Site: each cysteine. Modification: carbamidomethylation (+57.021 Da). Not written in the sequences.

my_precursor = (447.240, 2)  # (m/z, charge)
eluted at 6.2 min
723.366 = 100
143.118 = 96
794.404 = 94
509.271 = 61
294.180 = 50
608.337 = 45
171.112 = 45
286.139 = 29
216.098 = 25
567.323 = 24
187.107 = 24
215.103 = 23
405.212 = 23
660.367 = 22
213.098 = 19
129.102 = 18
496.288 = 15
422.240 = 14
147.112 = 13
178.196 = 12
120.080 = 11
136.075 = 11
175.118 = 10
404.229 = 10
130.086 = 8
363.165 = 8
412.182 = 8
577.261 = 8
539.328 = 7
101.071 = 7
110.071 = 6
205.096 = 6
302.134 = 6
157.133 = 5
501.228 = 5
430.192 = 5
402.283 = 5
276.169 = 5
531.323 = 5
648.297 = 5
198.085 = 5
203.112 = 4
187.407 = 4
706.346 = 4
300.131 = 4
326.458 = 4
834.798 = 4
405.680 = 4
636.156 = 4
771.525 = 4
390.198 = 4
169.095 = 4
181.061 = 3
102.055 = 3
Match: VADVSQFK
How sure: 99%
Modified residues: none | Elemental formula: C40H64N10O13 | Calculated mass: 892.4654 Da | Intensity explained: 77%
Labelled peaks:
101.07 → imm(Q)
120.08 → imm(F)
129.10 → y1-H2O
130.09 → y1-NH3
143.12 → a2
147.11 → y1
169.10 → internal VS-H2O
171.11 → b2
187.11 → internal VS
198.09 → internal SQ-H2O
215.10 → internal DV
216.10 → internal SQ
276.17 → y2-H2O
286.14 → b3
294.18 → y2
302.13 → internal DVS
363.17 → internal SQF
404.23 → y3-H2O
405.21 → y3-NH3
422.24 → y3
430.19 → internal DVSQ
509.27 → y4
608.34 → y5
706.35 → y6-NH3
723.37 → y6
794.40 → y7

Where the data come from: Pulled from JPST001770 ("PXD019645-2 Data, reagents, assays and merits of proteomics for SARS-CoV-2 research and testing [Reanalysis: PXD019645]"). The protease used was trypsin. Which instrument? Orbitrap Fusion Lumos.